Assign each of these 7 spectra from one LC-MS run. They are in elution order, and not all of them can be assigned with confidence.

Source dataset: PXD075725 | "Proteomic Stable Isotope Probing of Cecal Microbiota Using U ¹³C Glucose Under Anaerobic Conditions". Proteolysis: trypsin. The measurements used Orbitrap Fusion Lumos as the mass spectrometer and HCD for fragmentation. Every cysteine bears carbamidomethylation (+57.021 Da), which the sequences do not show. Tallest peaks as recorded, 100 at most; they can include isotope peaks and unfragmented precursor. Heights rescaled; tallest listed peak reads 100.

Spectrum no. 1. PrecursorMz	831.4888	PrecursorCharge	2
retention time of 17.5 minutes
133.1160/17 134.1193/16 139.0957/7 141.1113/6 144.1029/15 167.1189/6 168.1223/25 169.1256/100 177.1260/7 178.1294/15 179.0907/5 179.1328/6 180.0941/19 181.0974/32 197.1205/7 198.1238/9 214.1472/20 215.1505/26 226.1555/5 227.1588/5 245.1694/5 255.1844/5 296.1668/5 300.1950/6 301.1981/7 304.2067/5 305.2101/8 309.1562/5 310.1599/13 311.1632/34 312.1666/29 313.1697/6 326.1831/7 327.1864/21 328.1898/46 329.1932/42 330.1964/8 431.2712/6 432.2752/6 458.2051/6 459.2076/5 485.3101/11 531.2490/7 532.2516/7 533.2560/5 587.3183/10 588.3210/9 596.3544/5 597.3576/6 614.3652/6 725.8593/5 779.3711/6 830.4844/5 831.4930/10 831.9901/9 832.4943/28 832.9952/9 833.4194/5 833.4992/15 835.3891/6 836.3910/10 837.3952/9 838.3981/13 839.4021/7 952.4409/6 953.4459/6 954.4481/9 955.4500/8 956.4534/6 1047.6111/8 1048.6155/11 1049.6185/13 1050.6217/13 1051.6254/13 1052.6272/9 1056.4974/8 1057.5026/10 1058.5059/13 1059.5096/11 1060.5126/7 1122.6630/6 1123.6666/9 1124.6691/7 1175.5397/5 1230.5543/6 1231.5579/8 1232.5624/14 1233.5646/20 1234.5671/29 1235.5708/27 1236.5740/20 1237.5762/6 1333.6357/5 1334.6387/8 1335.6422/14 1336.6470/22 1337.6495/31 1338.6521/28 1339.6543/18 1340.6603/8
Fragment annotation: nothing assigned
Shortlist: no peptide assigned

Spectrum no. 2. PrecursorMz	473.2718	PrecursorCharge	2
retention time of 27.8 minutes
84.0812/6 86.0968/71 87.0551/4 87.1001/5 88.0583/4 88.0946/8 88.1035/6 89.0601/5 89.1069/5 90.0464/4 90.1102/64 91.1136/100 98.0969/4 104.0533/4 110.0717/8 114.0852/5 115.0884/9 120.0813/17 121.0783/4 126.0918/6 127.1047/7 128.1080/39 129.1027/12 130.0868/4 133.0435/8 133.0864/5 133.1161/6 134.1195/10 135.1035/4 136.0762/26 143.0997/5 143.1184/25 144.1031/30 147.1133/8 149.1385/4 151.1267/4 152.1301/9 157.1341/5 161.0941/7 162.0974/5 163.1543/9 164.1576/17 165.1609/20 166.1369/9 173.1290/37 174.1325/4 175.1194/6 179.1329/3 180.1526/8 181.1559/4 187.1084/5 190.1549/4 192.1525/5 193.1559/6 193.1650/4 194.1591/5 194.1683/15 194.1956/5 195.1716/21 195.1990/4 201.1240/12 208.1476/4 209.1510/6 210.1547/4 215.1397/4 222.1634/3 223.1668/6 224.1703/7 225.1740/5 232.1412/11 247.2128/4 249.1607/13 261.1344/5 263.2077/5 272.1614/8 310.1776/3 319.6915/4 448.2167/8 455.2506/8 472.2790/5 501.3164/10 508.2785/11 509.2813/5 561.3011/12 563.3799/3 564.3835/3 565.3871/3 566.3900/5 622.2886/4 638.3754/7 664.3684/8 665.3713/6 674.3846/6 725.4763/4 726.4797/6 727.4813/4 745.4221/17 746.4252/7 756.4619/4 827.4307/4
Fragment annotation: 86.0968: immonium L/I | 173.1290: a2 | 745.4221: y7 | 201.1240: b2 | 561.3011: y5 | 232.1412: y2 | 272.1614: b3 | 448.2167: y4 | 746.4252: y7 isotope | 674.3846: y6 | 175.1194: y1 | 87.1001: immonium L/I isotope | 174.1325: a2 isotope
Shortlist:
  SIALITDGR [favoured]

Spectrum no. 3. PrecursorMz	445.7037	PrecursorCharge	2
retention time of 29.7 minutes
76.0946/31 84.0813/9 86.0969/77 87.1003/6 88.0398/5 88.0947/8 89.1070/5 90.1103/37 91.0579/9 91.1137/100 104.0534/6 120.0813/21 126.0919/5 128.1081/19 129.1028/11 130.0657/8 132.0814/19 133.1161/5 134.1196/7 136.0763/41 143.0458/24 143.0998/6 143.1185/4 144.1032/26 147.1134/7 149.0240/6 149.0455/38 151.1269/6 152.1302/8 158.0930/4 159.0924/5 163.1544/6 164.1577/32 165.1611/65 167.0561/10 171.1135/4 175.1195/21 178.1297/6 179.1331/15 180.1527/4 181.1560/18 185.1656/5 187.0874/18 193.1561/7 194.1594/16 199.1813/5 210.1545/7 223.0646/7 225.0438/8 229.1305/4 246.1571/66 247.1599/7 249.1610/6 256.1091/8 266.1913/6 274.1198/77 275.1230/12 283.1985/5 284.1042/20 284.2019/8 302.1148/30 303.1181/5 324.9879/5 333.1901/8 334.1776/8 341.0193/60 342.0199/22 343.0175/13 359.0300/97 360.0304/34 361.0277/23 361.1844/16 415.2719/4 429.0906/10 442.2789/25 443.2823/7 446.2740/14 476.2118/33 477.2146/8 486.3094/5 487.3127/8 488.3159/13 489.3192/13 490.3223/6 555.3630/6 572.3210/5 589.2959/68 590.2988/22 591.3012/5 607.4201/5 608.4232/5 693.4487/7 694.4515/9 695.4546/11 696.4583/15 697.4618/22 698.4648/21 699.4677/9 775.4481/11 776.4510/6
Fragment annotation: 86.0969: immonium L/I | 274.1198: a2 | 589.2959: y5 | 246.1571: y2 | 476.2118: y4 | 302.1148: b2 | 590.2988: y5 isotope | 175.1195: y1 | 284.1042: b2-H2O | 361.1844: y3 | 275.1230: a2 isotope | 477.2146: y4 isotope | 247.1599: y2 isotope | 87.1003: immonium L/I isotope | 159.0924: immonium W | 303.1181: b2 isotope | 88.0398: a1 | 591.3012: y5 2nd isotope | 229.1305: y2-NH3 | 158.0930: y1-NH3
Shortlist:
  DWIDDAR [favoured]

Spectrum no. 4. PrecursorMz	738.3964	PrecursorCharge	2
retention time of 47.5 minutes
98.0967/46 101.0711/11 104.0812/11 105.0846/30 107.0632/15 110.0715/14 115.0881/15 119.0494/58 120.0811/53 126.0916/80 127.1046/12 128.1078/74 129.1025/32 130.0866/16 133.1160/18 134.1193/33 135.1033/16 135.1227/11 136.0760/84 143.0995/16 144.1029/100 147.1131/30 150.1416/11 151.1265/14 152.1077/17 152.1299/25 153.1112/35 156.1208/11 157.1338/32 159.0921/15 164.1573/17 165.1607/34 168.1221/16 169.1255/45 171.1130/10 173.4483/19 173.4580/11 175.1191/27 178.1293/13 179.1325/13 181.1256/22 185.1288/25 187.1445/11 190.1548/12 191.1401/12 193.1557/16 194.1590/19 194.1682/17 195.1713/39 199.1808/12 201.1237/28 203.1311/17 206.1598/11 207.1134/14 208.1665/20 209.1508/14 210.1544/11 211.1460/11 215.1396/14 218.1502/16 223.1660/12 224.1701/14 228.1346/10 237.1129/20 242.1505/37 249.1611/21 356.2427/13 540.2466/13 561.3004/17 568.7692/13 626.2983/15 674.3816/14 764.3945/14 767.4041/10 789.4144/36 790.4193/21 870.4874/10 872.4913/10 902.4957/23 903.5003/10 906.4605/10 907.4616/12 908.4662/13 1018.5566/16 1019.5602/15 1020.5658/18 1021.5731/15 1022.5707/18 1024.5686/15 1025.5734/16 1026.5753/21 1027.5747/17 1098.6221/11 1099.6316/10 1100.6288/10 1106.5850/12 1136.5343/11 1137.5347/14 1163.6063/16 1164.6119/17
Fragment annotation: nothing assigned
Shortlist: no peptide assigned

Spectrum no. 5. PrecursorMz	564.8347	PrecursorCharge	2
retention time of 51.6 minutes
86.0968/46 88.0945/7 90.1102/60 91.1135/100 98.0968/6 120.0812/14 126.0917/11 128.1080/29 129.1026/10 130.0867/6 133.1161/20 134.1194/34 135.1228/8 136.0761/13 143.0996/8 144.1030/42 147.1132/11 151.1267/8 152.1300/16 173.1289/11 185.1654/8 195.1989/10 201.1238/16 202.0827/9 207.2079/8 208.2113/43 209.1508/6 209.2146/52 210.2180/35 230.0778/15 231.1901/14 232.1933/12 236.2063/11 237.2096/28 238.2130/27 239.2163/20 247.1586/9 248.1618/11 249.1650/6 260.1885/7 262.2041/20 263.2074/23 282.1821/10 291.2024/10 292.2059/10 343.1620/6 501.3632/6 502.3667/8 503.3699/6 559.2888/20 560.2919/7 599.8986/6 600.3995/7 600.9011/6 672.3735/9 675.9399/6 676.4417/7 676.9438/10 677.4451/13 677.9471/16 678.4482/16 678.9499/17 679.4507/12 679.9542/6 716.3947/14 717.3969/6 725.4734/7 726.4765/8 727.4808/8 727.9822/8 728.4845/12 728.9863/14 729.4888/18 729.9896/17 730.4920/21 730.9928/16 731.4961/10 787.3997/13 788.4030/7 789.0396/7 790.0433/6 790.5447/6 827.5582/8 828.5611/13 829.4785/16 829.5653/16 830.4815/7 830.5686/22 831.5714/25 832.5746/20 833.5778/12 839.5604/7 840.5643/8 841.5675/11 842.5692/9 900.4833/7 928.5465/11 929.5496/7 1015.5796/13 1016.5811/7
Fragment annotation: 86.0968: immonium L/I | 201.1238: b2 | 829.4785: y7 | 716.3947: y6 | 1015.5796: y9 | 173.1289: a2 | 928.5465: y8 | 147.1132: y1 | 282.1821: b3-H2O | 129.1026: y1-H2O | 1016.5811: y9 isotope | 830.4815: y7 isotope | 929.5496: y8 isotope | 717.3969: y6 isotope | 130.0867: y1-NH3
Shortlist:
  ISVINNLLDK [probable]
Error: -0.2 ppm
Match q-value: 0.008

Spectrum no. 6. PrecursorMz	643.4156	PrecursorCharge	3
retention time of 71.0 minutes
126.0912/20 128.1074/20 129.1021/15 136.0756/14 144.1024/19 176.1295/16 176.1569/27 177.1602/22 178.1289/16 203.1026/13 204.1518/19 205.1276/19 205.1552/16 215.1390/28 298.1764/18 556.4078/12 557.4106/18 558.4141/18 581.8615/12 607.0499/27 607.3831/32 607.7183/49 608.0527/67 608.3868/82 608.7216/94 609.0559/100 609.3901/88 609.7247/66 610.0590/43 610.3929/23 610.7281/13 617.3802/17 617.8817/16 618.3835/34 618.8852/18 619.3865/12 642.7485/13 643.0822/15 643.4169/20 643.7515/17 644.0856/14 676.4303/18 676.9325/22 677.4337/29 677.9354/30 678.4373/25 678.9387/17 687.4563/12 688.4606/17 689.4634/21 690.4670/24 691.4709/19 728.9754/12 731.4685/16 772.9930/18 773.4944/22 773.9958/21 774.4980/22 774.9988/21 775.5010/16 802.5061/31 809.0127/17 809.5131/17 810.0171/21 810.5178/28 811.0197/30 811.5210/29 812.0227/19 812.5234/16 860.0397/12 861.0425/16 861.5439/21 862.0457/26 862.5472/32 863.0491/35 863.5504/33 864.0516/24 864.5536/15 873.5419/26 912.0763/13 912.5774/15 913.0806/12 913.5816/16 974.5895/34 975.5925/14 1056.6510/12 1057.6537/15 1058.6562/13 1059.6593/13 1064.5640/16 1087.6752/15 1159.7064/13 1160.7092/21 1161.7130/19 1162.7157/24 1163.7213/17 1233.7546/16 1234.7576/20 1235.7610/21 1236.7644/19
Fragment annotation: nothing assigned
Shortlist: no confident match

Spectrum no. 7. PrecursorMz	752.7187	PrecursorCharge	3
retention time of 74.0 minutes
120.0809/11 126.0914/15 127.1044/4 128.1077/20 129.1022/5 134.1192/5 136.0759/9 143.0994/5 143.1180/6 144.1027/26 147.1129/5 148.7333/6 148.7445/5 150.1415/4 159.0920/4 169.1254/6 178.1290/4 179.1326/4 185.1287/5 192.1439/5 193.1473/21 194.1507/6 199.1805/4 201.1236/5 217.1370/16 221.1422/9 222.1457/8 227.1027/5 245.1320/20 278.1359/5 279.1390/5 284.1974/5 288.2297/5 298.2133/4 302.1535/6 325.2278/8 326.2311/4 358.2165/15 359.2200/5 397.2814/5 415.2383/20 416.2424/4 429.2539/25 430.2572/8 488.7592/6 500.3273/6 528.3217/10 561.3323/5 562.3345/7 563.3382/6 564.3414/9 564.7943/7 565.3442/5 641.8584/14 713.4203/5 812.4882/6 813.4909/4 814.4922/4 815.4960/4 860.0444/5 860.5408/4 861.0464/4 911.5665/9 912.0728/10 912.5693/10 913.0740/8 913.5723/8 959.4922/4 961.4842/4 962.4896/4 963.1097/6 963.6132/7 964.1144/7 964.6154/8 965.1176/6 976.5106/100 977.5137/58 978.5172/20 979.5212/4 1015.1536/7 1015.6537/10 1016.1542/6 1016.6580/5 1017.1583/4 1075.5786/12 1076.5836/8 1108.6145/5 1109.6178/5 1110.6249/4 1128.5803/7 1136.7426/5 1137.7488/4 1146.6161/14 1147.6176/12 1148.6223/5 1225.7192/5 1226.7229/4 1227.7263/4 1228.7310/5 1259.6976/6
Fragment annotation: nothing assigned
Shortlist: not identified